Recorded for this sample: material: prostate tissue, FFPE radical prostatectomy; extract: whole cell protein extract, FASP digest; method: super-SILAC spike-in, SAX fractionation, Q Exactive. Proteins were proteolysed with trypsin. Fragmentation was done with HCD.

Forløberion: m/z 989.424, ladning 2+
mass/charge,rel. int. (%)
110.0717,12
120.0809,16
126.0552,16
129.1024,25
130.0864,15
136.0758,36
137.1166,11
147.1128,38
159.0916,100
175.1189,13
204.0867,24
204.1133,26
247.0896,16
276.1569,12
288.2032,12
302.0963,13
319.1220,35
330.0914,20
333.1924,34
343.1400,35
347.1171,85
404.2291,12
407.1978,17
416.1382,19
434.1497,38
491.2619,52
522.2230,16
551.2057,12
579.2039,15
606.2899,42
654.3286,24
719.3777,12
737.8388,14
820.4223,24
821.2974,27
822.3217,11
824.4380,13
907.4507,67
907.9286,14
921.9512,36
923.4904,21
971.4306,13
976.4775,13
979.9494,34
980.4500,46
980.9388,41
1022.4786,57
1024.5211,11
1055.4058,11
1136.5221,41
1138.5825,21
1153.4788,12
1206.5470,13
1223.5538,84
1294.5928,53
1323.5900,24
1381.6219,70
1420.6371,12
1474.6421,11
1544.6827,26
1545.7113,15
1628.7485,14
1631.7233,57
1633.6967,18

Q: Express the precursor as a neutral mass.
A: From (m/z − 1.00728) × 2 we get 1976.833 Da.

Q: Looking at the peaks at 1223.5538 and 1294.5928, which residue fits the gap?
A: Observed 71.0390, residue mass 71.0371, matched to alanine (A).

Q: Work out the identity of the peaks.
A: 147.1128 -> y(1); 333.1924 -> y(2); 404.2291 -> y(3); 491.2619 -> y(4); 606.2899 -> y(5); 719.3777 -> y(6); 820.4223 -> y(7); 907.4507 -> y(8); 1022.4786 -> y(9); 1136.5221 -> y(10); 1223.5538 -> y(11); 1294.5928 -> y(12); 1381.6219 -> y(13); 1544.6827 -> y(14); 1631.7233 -> y(15); 347.1171 -> b(2); 434.1497 -> b(3); 129.1024 -> y(1)-H2O; 130.0864 -> y(1)-NH3; 416.1382 -> b(3)-H2O; 579.2039 -> b(4)-H2O; 319.1220 -> a(2); 136.0758 -> Imm-Y; 159.0916 -> Imm-W

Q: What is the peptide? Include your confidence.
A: WC(+57.02)SYSASNN(+0.98)STIDSAWK [firm]

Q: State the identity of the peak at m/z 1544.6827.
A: It is y(14) at m/z 1544.6827: the last 14 residues (YSASNNSTIDSAWK), charge 1+.

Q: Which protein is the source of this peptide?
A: E3 ubiquitin-protein ligase HUWE1 (HUWE1, Q7Z6Z7), residues 1627 to 1643.

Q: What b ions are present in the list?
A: b2 and b3.